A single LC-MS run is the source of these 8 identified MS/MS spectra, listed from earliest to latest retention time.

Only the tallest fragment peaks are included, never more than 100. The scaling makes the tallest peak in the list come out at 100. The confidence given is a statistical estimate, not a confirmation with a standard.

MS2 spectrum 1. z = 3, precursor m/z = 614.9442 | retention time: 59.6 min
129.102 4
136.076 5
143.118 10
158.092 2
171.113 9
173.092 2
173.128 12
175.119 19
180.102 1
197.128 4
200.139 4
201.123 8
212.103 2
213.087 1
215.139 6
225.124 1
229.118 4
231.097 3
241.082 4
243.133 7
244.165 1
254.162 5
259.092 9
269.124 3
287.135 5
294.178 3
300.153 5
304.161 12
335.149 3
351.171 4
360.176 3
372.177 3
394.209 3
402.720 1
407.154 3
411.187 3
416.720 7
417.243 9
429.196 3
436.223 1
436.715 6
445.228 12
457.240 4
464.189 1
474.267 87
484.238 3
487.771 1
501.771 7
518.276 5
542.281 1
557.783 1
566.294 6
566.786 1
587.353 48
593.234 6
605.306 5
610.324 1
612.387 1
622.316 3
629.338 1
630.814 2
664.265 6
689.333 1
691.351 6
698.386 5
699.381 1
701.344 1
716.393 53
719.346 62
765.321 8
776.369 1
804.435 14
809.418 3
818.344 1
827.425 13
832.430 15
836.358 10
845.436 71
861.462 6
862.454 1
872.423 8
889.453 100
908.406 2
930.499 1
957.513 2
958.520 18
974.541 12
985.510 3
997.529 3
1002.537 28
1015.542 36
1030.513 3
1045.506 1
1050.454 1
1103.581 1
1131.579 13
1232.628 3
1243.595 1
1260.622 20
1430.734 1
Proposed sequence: TVDSVYQDVATAEEC(cam)R (confidence 90%)
Precursor error: +0.3 ppm
Bond coverage: 10 of 15
Protein: Uncharacterized protein (A0A7M7QY84)
Residues: 272-287
Organism: Nasonia vitripennis
Ions assigned:
- y1, 175.119
- y2, 335.149
- y3, 464.189
- y4, 593.234
- y5, 664.265
- y6, 765.321
- y7, 836.358
- y9, 1050.454
- b2, 201.123
- b8, 908.406
- y1-NH3, 158.092
- y7-H2O, 818.344
- b5-H2O, 484.238
- a2, 173.128
- imm(Y), 136.076

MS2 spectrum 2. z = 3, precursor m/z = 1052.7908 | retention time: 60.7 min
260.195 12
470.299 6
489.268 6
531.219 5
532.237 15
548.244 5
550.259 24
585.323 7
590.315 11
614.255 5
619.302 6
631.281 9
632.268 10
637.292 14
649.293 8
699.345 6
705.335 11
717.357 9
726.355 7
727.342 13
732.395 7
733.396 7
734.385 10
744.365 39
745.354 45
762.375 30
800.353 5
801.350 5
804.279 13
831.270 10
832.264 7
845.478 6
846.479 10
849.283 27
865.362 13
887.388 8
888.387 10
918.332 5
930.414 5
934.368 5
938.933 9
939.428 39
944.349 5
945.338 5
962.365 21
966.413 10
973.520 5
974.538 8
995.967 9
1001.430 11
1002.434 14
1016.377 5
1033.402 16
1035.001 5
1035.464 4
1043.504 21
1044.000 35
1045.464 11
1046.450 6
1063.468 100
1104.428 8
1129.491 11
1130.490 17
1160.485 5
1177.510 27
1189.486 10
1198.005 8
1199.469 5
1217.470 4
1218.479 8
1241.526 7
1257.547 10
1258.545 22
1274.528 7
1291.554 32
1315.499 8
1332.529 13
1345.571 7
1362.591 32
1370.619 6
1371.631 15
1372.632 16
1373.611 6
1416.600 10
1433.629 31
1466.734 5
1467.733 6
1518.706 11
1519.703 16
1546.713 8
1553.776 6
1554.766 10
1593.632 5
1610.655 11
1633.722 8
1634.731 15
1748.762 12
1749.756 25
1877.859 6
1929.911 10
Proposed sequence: AGFTGNTLPNSC(cam)C(cam)TEIAANNPTC(cam)DTNDIK (confidence 99%)
Precursor error: -2.8 ppm
Bond coverage: 15 of 28
Protein: Tetraspanin (A0A7M7LM93)
Residues: 156-184
Organism: Nasonia vitripennis
Ions assigned:
- y2, 260.195
- y4, 489.268
- y5, 590.315
- y6, 705.335
- y7, 865.362
- y8, 966.413
- y9, 1063.468
- y9(2+), 532.237
- y10, 1177.510
- y11, 1291.554
- y12, 1362.591
- y13, 1433.629
- y14, 1546.713
- y21(2+), 1198.005
- b6, 548.244
- b7, 649.293
- b8, 762.375
- b15, 1610.655
- y9-H2O, 1045.464
- y9-NH3, 1046.450
- y10-NH3, 1160.485
- y11-NH3, 1274.528
- y12-NH3, 1345.571
- y13-NH3, 1416.600
- y21-NH3(2+), 1189.486
- b6-NH3, 531.219
- b7-H2O, 631.281
- b7-NH3, 632.268
- b8-H2O, 744.365
- b8-NH3, 745.354
- b15-NH3, 1593.632
- a8, 734.385
Likely also present: LLKDDFLQQNSYSPYDR, 2+, precursor 1051.51. Ions: b4 470.299, y4 550.259, b5 585.323, y5 637.292, b6 732.395, y6 800.353, b7 845.478, y7 887.388, y8 1001.430, y9 1129.491, y10 1257.547

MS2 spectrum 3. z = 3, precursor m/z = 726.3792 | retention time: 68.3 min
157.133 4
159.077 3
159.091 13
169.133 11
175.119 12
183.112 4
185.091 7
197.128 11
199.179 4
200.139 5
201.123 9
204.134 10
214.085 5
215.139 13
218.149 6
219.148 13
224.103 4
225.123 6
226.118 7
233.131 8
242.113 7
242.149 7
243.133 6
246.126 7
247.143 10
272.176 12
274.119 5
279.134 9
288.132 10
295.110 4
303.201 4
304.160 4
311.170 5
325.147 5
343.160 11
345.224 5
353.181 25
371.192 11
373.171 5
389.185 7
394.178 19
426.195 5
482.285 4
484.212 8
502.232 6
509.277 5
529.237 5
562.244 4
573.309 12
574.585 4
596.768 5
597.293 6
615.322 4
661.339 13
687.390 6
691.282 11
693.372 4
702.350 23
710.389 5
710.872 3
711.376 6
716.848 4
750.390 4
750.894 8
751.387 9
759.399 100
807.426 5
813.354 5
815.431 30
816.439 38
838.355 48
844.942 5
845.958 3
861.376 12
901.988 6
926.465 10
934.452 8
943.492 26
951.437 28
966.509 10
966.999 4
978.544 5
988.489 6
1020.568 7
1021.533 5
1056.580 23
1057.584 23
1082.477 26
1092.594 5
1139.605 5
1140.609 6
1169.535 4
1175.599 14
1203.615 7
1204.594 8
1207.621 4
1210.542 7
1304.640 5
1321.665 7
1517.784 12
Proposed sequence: ASTTWLPVNDNYKELNLAK (confidence 99%)
Precursor error: -0.3 ppm
Bond coverage: 9 of 18
Ions assigned:
- y2, 218.149
- y6, 687.390
- y8, 978.544
- y9, 1092.594
- y10, 1207.621
- y11, 1321.665
- y11(2+), 661.339
- y12(2+), 710.872
- y13, 1517.784
- y13(2+), 759.399
- b2, 159.077
- y2-H2O, 200.139
- y2-NH3, 201.123
- y11-NH3, 1304.640
- y12-NH3(2+), 702.350
- y13-H2O(2+), 750.390
- y13-NH3(2+), 750.894
- y14-NH3(2+), 807.426
- b3-H2O, 242.113
- b4-H2O, 343.160
- b5-H2O, 529.237
- int. PVN, 311.170
- int. PVND, 426.195
- imm(W), 159.091
Likely also present: VFM(ox)LQLENNGLR, 2+, precursor 725.38. Ions: y1 175.119, b2 247.143, y3 345.224, b3 394.178, y5 573.309, y7 815.431, y8 943.492

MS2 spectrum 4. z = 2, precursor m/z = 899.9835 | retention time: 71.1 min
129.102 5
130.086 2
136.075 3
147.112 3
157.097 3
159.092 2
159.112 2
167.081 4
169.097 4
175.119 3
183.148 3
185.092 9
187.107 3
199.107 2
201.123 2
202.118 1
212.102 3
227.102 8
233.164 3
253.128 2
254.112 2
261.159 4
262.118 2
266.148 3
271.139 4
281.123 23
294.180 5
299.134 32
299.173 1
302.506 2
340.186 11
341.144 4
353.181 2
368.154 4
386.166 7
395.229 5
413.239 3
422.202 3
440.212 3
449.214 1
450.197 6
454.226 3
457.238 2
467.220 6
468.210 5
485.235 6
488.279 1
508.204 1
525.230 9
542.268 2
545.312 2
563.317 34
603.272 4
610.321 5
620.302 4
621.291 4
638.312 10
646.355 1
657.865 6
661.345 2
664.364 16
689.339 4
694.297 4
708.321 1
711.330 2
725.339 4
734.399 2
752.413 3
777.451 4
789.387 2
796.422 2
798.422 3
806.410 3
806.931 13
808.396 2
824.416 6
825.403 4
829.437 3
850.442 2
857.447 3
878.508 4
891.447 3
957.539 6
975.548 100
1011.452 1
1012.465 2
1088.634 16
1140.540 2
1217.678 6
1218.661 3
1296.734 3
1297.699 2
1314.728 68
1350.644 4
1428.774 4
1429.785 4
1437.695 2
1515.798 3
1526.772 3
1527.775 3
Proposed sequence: VSPSNPELPTITPATFK (confidence 99%)
Precursor error: +0.7 ppm
Bond coverage: 14 of 16
Protein: Nodal modulator 1 (100118729, A0A7M7H8G7)
Residues: 381-397
Organism: Nasonia vitripennis
Ions assigned:
- y1, 147.112
- y2, 294.180
- y3, 395.229
- y5, 563.317
- y6, 664.364
- y7, 777.451
- y9, 975.548
- y9(2+), 488.279
- y10, 1088.634
- y11, 1217.678
- y12, 1314.728
- y12(2+), 657.865
- y13, 1428.774
- y14, 1515.798
- y15(2+), 806.931
- y16(2+), 850.442
- b2, 187.107
- b5, 485.235
- b7, 711.330
- b8, 824.416
- y1-H2O, 129.102
- y1-NH3, 130.086
- y5-H2O, 545.312
- y6-H2O, 646.355
- y9-H2O, 957.539
- y12-NH3, 1297.699
- y15-NH3(2+), 798.422
- b2-H2O, 169.097
- b3-H2O, 266.148
- b4-H2O, 353.181
- b5-H2O, 467.220
- b5-NH3, 468.210
- b7-NH3, 694.297
- b8-H2O, 806.410
- a2, 159.112
- a5, 457.238
- a8, 796.422
- int. SP-CO, 157.097
- int. SP-H2O, 167.081
- int. SP, 185.092
- int. PT, 199.107
- int. NP, 212.102
- int. PE, 227.102
- int. PSN-H2O, 281.123
- int. PSN, 299.134
- int. PEL, 340.186
- int. NPE, 341.144
- int. SPSN, 386.166
- int. PTIT, 413.239
- int. NPEL, 454.226
- int. PSNPE, 525.230
- int. PSNPEL, 638.312
- y13+i, 1429.785

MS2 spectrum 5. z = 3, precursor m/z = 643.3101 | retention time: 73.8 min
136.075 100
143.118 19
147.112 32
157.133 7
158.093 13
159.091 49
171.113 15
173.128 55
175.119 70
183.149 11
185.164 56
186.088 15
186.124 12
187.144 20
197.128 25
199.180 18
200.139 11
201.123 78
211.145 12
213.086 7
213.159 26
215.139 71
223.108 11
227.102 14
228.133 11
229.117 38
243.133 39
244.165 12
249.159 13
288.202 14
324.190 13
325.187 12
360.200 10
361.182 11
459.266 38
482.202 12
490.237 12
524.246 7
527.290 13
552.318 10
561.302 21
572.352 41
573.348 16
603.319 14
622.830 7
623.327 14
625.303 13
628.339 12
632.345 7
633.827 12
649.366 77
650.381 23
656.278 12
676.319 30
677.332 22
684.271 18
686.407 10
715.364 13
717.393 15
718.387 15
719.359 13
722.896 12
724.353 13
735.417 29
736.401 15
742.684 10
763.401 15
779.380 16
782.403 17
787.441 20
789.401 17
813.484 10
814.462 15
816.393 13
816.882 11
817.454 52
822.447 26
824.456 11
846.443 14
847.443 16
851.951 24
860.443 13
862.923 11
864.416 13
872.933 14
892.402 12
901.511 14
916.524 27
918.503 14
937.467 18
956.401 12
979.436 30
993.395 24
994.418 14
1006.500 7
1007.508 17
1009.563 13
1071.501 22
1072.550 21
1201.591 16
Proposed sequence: KGSFSDLEDWNPTLYR (confidence 90%)
Precursor error: -1.4 ppm
Bond coverage: 6 of 15
Ions assigned:
- y1, 175.119
- y4, 552.318
- y5, 649.366
- y5(2+), 325.187
- b2, 186.124
- b8, 864.416
- b9, 979.436
- y1-NH3, 158.093
- y5-NH3, 632.345
- y8-NH3(2+), 524.246
- imm(Y), 136.075
- imm(W), 159.091

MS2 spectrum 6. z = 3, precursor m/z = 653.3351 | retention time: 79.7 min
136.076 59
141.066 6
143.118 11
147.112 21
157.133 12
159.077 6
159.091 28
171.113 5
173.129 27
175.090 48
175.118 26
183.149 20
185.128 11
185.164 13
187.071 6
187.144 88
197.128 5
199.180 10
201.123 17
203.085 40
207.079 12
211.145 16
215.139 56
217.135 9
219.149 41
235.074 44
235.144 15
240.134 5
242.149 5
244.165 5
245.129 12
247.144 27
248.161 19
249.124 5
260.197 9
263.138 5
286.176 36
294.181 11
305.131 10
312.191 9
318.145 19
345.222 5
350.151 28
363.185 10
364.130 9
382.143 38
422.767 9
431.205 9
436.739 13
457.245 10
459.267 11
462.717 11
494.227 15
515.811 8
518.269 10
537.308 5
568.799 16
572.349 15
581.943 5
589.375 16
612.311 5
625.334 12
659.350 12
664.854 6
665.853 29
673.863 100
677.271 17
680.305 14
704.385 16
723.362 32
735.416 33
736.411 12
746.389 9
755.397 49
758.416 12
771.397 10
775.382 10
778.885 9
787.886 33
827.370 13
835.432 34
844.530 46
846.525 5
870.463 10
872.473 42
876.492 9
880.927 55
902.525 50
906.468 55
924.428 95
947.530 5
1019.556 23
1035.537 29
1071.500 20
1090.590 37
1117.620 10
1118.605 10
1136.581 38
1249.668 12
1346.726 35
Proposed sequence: AMFVYPLTYHYLNGIR (confidence 99%)
Precursor error: -4.4 ppm
Bond coverage: 13 of 15
Protein: Succinate dehydrogenase cytochrome b560 subunit, mitochondrial (100114948, A0A7M7QNQ1)
Residues: 130-145
Organism: Nasonia vitripennis
Ions assigned:
- y1, 175.118
- y3, 345.222
- y4, 459.267
- y5, 572.349
- y6, 735.416
- y7, 872.473
- y7(2+), 436.739
- y8, 1035.537
- y8(2+), 518.269
- y9, 1136.581
- y9(2+), 568.799
- y10, 1249.668
- y10(2+), 625.334
- y11, 1346.726
- y11(2+), 673.863
- y12(2+), 755.397
- b2, 203.085
- b3, 350.151
- y11-H2O(2+), 664.854
- y12-H2O(2+), 746.389
- b4-H2O, 431.205
- a2, 175.090
- int. PLT-H2O, 294.181
- int. PLT, 312.191
- int. PLTYH, 612.311
- imm(Y), 136.076
Likely also present: TLALAMDLVTTR, 2+, precursor 652.86. Ions: b2 215.139, b3 286.176, y7 835.432, y8 906.468, y9 1019.556, y10 1090.590

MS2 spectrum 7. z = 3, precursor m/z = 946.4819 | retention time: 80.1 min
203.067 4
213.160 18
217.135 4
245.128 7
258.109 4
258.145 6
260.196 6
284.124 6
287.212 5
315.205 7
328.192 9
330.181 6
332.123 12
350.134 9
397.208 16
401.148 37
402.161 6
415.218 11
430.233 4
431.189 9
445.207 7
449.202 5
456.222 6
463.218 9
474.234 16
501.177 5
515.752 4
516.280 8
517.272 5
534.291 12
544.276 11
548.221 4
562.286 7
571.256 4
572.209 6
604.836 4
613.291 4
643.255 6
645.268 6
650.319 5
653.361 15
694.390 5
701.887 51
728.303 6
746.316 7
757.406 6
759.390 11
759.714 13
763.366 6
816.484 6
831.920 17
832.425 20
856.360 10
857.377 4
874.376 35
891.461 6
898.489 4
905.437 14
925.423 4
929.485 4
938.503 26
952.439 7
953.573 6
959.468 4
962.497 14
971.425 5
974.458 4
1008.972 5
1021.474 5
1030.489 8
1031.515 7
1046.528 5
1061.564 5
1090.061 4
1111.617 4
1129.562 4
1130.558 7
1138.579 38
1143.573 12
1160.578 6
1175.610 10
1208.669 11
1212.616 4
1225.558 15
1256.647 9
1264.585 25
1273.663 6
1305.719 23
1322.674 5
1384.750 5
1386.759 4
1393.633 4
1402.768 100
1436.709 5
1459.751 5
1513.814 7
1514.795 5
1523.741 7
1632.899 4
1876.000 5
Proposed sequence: IVDSFPGMDPFTQPPPSAHTEAAAILK (confidence 90%)
Precursor error: +4.7 ppm
Bond coverage: 12 of 26
Ions assigned:
- y2, 260.196
- y8, 816.484
- y11, 1111.617
- y12, 1208.669
- y12(2+), 604.836
- y13, 1305.719
- y13(2+), 653.361
- y14, 1402.768
- y14(2+), 701.887
- y18, 1876.000
- y18(2+), 938.503
- y21(2+), 1090.061
- y22(2+), 1138.579
- b2, 213.160
- b3, 328.192
- b4, 415.218
- b5, 562.286
- y14-H2O, 1384.750
- y15-NH3, 1513.814
- y15-NH3(2+), 757.406
- y18-H2O(2+), 929.485
- y22-H2O(2+), 1129.562
- b4-H2O, 397.208
- b5-H2O, 544.276
- a5, 534.291
- int. DSF-H2O, 332.123
- int. DSF, 350.134
- int. PGMD, 401.148
- int. VDSF, 449.202
- int. PFTQ, 474.234
- int. PGMDPF, 645.268

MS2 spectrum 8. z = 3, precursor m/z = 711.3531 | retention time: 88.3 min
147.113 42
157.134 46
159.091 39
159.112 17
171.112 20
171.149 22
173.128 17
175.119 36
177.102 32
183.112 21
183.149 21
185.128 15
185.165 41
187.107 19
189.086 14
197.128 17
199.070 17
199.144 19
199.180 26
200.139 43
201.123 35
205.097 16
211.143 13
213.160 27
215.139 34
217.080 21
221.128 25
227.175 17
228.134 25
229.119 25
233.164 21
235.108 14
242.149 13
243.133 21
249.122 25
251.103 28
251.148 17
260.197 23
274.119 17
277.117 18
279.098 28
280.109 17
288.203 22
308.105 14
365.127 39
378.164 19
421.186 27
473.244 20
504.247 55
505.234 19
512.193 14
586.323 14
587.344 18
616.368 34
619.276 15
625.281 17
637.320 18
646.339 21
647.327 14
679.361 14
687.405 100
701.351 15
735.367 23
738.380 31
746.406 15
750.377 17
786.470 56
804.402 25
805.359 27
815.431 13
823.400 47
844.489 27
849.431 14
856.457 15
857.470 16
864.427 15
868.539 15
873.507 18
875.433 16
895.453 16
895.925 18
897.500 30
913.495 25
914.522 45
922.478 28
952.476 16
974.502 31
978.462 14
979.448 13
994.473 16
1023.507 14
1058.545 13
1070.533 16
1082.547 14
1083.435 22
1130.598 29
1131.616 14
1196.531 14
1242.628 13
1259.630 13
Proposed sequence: GFC(cam)FITFESEQVANELLK (confidence 99%)
Precursor error: +3.7 ppm
Bond coverage: 12 of 17
Protein: RRM domain-containing protein (100120768, A0A7M7LRB5)
Residues: 178-195
Organism: Nasonia vitripennis
Ions assigned:
- y1, 147.113
- y2, 260.197
- y5, 616.368
- y6, 687.405
- y7, 786.470
- y8, 914.522
- y10, 1130.598
- y11, 1259.630
- b2, 205.097
- b3, 365.127
- b4, 512.193
- b5, 625.281
- y8-NH3, 897.500
- y11-NH3, 1242.628
- a2, 177.102
- int. TFE, 378.164

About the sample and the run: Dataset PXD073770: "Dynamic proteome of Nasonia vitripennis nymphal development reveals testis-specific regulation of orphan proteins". The biological source of the sample is Nasonia vitripennis. The proteins were cleaved with trypsin. Run on Q Exactive HF.